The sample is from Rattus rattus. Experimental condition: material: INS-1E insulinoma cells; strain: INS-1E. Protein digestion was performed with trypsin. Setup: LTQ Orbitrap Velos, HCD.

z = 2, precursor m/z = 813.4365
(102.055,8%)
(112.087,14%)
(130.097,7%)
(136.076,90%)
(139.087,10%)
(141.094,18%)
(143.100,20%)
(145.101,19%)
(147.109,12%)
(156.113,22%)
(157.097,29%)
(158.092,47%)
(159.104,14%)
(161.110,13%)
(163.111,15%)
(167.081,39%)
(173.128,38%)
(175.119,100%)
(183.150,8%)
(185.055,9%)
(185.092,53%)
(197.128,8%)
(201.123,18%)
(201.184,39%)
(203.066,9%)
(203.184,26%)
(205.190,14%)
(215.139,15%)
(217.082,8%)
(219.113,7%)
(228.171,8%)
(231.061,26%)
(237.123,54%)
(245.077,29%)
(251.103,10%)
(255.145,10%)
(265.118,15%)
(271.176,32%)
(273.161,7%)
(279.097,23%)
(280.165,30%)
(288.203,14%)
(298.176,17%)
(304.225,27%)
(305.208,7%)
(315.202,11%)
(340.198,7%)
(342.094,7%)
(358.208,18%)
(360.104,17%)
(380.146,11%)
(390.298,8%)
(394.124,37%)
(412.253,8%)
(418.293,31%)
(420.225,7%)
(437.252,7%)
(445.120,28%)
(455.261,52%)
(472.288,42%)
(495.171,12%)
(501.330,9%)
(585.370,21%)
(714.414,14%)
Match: (itraq8)-LTYDDEIPSLR
Confidence: very high, 99%
Modified residues: an iTRAQ 8-plex tag on the N-terminus
Molecular formula: C65[13C]7H116N17[15N]O24
Monoisotopic mass: 1624.8615 Da
Backbone bonds with an ion: 6 of 10
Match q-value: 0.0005
Protein match: DIS3 homolog, exosome endoribonuclease and 3'-5' exoribonuclease (Dis3, F7EPZ4)
Position in protein: 953-963
Observed mass: 1624.858 Da
Order not fixed by the main ion series: T2-D5, P8-S9
Fragment matches:
(102.055,8%) [imm(E)]
(112.087,14%) [imm(R-NH3)]
(130.097,7%) [?]
(136.076,90%) [imm(Y)]
(139.087,10%) [?]
(141.094,18%) [?]
(143.100,20%) [?]
(145.101,19%) [?]
(147.109,12%) [?]
(156.113,22%) [?]
(157.097,29%) [?]
(158.092,47%) [y1-NH3]
(159.104,14%) [?]
(161.110,13%) [?]
(163.111,15%) [?]
(167.081,39%) [?]
(173.128,38%) [?]
(175.119,100%) [y1]
(183.150,8%) [?]
(185.055,9%) [?]
(185.092,53%) [?]
(197.128,8%) [?]
(201.123,18%) [?]
(201.184,39%) [?]
(203.066,9%) [?]
(203.184,26%) [?]
(205.190,14%) [?]
(215.139,15%) [?]
(217.082,8%) [?]
(219.113,7%) [?]
(228.171,8%) [?]
(231.061,26%) [?]
(237.123,54%) [?]
(245.077,29%) [?]
(251.103,10%) [?]
(255.145,10%) [?]
(265.118,15%) [?]
(271.176,32%) [y2-NH3]
(273.161,7%) [?]
(279.097,23%) [?]
(280.165,30%) [int IPS-H2O]
(288.203,14%) [y2]
(298.176,17%) [int IPS]
(304.225,27%) [?]
(305.208,7%) [tag ion]
(315.202,11%) [?]
(340.198,7%) [?]
(342.094,7%) [int DDE-H2O]
(358.208,18%) [y3-NH3]
(360.104,17%) [int DDE]
(380.146,11%) [int TYD]
(390.298,8%) [a1]
(394.124,37%) [int YDD]
(412.253,8%) [?]
(418.293,31%) [b1]
(420.225,7%) [?]
(437.252,7%) [?]
(445.120,28%) [?]
(455.261,52%) [y4-NH3]
(472.288,42%) [y4]
(495.171,12%) [int TYDD]
(501.330,9%) [b2-H2O]
(585.370,21%) [y5]
(714.414,14%) [y6]